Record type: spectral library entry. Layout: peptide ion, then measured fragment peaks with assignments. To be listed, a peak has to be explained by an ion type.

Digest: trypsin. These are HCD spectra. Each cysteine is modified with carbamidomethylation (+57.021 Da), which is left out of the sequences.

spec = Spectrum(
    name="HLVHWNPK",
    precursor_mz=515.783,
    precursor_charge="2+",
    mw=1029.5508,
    mz=np.array([72.081, 84.081, 86.096, 110.071, 129.102, 130.086, 147.112, 159.091, 223.155, 226.153, 244.165, 251.149, 332.207, 358.208]),
    I=np.array([39, 68, 49, 100, 82, 31, 40, 10, 48, 15, 35, 42, 21, 10]),
    ion=["imm V", "imm K-NH3", "imm L/I", "imm H", "y1-H2O", "y1-NH3", "y1", "imm W", "a2", "y2-H2O", "y2", "b2", "b3-H2O", "y3"]
)
Confidence: fairly confident, 95%